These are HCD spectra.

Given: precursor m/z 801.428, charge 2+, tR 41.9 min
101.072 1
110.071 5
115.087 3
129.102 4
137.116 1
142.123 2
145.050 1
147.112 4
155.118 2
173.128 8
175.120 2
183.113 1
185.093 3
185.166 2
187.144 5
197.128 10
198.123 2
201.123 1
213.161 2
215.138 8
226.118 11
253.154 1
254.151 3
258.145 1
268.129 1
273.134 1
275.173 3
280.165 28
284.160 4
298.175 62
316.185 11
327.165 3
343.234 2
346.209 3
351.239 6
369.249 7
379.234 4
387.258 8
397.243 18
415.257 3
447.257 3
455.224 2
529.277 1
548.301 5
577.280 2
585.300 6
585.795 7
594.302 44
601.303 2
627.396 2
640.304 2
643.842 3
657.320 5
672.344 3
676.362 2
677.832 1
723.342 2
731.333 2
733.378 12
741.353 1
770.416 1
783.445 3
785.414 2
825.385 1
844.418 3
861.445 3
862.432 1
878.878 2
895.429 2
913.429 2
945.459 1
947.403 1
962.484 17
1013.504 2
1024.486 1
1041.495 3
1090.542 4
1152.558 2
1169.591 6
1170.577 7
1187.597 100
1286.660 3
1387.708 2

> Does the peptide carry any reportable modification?
No modifications to list.

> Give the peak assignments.
y1 +K 147.11, y2 +Q 275.17, y3 +A 346.21, y4 +T 447.26, y5 +T 548.30, y6 +Q 676.36, y7 +G 733.38, y8 +Q 861.45, y9 +T 962.48, y10 +Q 1090.54, y11 +P 1187.60, y11(2+) 594.30, y12 +V 1286.66, y12(2+) 643.84, y13 +T 1387.71, b2 +LT 215.14, b3 +T 316.19, b4 +V 415.26, y1-18 129.10, y2-17 258.15, y8-17 844.42, y9-17 945.46, y11-18 1169.59, y11-17 1170.58, y11-18(2+) 585.30, y11-17(2+) 585.80, b2-18 197.13, b3-18 298.18, b4-18 397.24, a2 187.14, a4 387.26, internal TV-28 173.13, internal TV-18 183.11, internal PQ-28 198.12, internal TV 201.12, internal PQ 226.12, internal PQT 327.17, internal PQTQ 455.22, internal PQTQGQ 640.30, Imm-Q 101.07

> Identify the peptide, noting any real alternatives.
LTTVPQTQGQTTAQK
ID confidence: 99%

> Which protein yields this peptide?
Kinesin-like protein KIFC1 (KIFC1, Q9BW19), residues 72 to 86.